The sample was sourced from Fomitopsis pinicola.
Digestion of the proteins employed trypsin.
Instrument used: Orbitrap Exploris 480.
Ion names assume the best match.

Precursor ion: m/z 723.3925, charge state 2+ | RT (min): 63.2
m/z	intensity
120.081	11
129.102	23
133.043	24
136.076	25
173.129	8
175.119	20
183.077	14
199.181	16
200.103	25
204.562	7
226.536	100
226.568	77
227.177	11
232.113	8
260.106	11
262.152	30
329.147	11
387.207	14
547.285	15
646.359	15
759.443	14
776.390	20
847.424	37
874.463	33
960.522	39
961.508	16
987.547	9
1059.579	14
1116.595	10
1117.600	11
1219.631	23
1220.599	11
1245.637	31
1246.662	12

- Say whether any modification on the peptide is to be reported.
  Yes. What should be reported: carbamidomethylation on C3.

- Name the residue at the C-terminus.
  R (arginine).

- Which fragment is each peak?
  175.119 (y1 +R), 776.390 (y7), 847.424 (y8 +A), 960.522 (y9 +L), 1059.579 (y10 +V), 1219.631 (y11 +C(+57.02)), 227.177 (b2 +LL), 387.207 (b3 +C(+57.02)), 199.181 (a2), 133.043 (immonium C(cam))

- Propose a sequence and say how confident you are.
  - LLC(+57.02)VLASQTGLDR, 99%

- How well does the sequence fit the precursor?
  By calculation the m/z is 723.3927, which means an error of -0.2 ppm.

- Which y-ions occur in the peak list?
  y1, y7, y8, y9, y10 and y11.

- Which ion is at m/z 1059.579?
  m/z 1059.579 is due to y10, that is, the last 10 residues (VLASQTGLDR), charge 1+.

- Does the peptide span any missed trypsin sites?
  No missed cleavages.